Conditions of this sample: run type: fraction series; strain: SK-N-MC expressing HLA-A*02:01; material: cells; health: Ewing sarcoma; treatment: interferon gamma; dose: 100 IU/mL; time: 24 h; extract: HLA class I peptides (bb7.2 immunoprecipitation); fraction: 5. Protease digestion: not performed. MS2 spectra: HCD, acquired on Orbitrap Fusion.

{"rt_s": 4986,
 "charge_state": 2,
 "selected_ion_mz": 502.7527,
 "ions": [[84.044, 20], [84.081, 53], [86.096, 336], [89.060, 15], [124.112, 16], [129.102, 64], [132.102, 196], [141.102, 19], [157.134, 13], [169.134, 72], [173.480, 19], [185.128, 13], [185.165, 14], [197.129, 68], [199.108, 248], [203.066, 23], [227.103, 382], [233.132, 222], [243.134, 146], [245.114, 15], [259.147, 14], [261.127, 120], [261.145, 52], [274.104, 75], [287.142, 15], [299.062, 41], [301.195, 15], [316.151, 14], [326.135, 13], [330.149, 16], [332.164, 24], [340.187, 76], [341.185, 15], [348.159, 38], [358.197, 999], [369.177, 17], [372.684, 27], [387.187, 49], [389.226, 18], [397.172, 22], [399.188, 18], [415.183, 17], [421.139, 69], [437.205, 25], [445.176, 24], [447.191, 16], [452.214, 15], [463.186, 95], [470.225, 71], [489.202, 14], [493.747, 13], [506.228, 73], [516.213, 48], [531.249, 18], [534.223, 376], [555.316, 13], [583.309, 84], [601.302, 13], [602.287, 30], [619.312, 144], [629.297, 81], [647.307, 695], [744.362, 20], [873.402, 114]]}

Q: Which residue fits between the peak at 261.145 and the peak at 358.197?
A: Gap 97.052: proline (P), residue mass 97.053.

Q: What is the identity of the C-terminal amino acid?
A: Residue: leucine or isoleucine (L/I).

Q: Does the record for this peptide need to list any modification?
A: Yes. To report: oxidation on M1.

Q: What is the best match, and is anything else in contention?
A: M[+15.9949]ISDAIPEL [confident]

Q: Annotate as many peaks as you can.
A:
imm E-H2O	84.044
imm L/I	86.096
y1	132.102
internal AI-CO	157.134
internal AI	185.128
b2-CH4SO	197.129
internal PE-CO	199.108
internal SD	203.066
internal PE	227.103
a2	233.132
y2-H2O	243.134
b2	261.127
y2	261.145
internal SDA	274.104
internal ISD	316.151
b3-H2O	330.149
y3-H2O	340.187
b3	348.159
y3	358.197
internal ISDA	387.187
b4-CH4SO	399.188
b4-H2O	445.176
b4	463.186
b5-CH4SO	470.225
p-H2O^2	493.747
a5	506.228
b5-H2O	516.213
b5	534.223
b6-CH4SO	583.309
a6	619.312
b6-H2O	629.297
b6	647.307
b7	744.362
b8	873.402

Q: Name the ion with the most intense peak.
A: Peak at m/z 358.197, assigned y3: the last 3 residues (PEL), charge 1+.

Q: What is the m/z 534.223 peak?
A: m/z 534.223, ion b5, the first 5 residues (MISDA), charge 1+.